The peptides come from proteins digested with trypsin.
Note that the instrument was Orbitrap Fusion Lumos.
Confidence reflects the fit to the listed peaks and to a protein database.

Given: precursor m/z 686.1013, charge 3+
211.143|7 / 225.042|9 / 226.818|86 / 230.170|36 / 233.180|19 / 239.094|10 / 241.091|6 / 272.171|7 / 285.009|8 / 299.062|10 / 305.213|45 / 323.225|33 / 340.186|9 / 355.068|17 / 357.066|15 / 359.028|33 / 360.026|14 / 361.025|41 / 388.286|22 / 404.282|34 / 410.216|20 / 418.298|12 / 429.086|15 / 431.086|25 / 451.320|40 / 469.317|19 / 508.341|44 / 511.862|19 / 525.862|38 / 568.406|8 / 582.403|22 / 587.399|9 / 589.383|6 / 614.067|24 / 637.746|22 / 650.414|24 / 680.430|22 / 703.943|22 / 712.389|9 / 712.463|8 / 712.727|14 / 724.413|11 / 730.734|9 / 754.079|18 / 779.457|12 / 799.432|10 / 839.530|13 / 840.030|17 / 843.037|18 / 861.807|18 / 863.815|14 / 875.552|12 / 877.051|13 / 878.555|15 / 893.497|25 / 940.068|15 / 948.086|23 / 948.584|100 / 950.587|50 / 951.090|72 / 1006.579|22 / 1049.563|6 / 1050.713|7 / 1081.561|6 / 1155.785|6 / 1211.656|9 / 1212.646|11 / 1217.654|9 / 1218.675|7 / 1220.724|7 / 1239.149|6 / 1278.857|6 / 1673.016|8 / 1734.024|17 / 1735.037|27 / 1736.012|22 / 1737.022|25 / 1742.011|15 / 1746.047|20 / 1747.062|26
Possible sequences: {"(tmtpro)-VK(tmtpro)TLLNEK(tmtpro)AGA": 0.99}
Mods: a TMTpro tag on the N-terminus, a TMTpro tag on K2 and a TMTpro tag on K8
Intensity explained: 19%
Interpreted peaks: {"y4": 650.414, "y5": 779.457, "y6": 893.497, "y7": 1006.579, "y9": 1220.724, "b1": 404.282, "b3^2": 469.317, "b4": 1050.713, "b4^2": 525.862, "b5^2": 582.403, "b7^2": 703.943, "parent-17^3": 680.430, "cleaved tag": 305.213}